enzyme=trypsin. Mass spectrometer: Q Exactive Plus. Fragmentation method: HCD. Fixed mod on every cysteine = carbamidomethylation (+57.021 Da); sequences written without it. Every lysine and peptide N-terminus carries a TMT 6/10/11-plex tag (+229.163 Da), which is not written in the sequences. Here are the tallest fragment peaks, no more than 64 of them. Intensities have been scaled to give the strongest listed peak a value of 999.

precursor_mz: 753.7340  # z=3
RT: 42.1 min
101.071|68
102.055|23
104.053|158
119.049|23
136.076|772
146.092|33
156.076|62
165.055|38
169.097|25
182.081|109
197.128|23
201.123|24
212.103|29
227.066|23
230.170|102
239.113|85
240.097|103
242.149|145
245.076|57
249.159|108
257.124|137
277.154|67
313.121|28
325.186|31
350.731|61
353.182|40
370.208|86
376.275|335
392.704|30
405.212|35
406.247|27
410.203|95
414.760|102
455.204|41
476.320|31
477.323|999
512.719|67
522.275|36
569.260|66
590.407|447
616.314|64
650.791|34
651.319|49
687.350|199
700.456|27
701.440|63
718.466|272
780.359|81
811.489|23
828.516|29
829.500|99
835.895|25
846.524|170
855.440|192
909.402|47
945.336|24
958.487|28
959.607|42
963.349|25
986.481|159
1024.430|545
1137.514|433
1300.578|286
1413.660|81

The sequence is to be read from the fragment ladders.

Precursor (3+) at m/z 753.7340: neutral mass 2258.180 Da.

The y series is read from the C-terminus and starts from water plus a proton (19.018):
y1 376.275: +357.257 = K(+229.16)
y2 477.323: +101.048 = T
y3 590.407: +113.084 = L/I
y4 718.466: +128.059 = Q
y5 846.524: +128.058 = Q
y6 959.607: +113.083 = L/I
The last y ion falls 1299.58 short of MH+, which corresponds to a stretch of undetermined residues

b series, read from the N-terminus, beginning at a proton (1.007):
b2 522.275: +521.268 = maybe E + Y, after taking off the terminal +229.16; order not shown
b3 651.319: +129.044 = E
b4 780.359: +129.040 = E
b5 909.402: +129.043 = E
b6 1024.430: +115.028 = D
b7 1137.514: +113.084 = L/I
b8 1300.578: +163.064 = Y
b9 1413.660: +113.082 = L/I

So far the sequence reads [521.268 Da]EEEDLYLQQLTK, with masses in place of the unread parts. L is written for L/I.

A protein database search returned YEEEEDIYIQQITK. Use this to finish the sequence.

(tmt)-YE accounts for the 521.268 gap (calc. 521.269).
Whole peptide: calculated 2258.172 Da, measured 2258.180.

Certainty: firm, 99%
Assignments: 477.323 y_2 | 136.076 imm Y | 1024.430 b_6 | 590.407 y_3 | 1137.514 b_7 | 376.275 y_1 | 1300.578 b_8 | 718.466 y_4 | 846.524 y_5 | 242.149 int(IQ) | 257.124 int(QQ) | 249.159 int(IY-CO) | 230.170 whole tag | 414.760 y_5-H2O++ | 829.500 y_5-NH3 | 370.208 int(IQQ) | 1413.660 b_9 | 780.359 b_4 | 101.071 imm Q | 277.154 int(IY) | 701.440 y_4-NH3 | 350.731 y_4-H2O++ | 245.076 int(ED) | 651.319 b_3 | 909.402 b_5 | 959.607 y_6 | 522.275 b_2 | 405.212 int(YIQ) | 828.516 y_5-H2O | 700.456 y_4-H2O | 102.055 imm E | 227.066 int(ED-H2O)